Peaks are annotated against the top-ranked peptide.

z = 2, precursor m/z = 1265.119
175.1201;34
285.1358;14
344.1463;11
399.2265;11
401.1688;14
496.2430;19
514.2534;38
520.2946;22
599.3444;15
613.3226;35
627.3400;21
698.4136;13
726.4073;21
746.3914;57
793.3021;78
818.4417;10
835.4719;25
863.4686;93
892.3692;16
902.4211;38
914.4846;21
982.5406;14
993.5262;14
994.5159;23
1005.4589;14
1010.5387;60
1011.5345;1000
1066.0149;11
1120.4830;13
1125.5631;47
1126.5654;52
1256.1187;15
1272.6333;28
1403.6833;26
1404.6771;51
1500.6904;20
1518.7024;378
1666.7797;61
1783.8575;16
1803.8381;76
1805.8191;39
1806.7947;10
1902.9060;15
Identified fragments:
175.1201  y1 +R
520.2946  y4 +TLM
746.3914  y6 +PE
914.4846  y8 +PA
1011.5345  y9 +P
1126.5654  y10 +D
1404.6771  y12 +FM
1666.7797  y14 +FD
1803.8381  y15 +H
902.4211  y15^2
1902.9060  y16 +V
1066.0149  y18^2 +DL
399.2265  b4
514.2534  b5 +D
627.3400  b6 +L
726.4073  b7 +V
863.4686  b8 +H
1010.5387  b9 +F
1125.5631  b10 +D
1272.6333  b11 +F
1403.6833  b12 +M
1518.7024  b13 +D
1783.8575  b16 +PPA
993.5262  y9-H2O
994.5159  y9-NH3
496.2430  b5-H2O
1500.6904  b13-H2O
599.3444  a6
698.4136  a7
835.4719  a8
982.5406  a9
1256.1187  parent-H2O^2
285.1358  int. HF
344.1463  int. IDD
401.1688  int. GIDD
Rank 1: LGIDDLVHFDFMDPPAPETLMR
Probability: 0.99
Modifications: none
Elemental formula: C114H173N27O34S2
Monoisotopic mass: 2528.2080 Da
Bond coverage: 14 of 21
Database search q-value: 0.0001
From protein: ATP-dependent RNA helicase DHX15 (DHX15, O43143)
Residues: 517-538
Species: Homo sapiens
Observed mass: 2528.223 Da

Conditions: Organism: Homo sapiens. Experimental condition: strain: MDA-MB-231; material: cells; genotype: stable expression of Flag-UFL1; treatment: MG132; anti-Flag pull-down of Flag-UFL1; time: 6 h MG132; extract: anti-Flag immunoprecipitate, in-gel tryptic digest. Protein cleavage by trypsin. The instrument was Q Exactive, and the fragmentation method was HCD.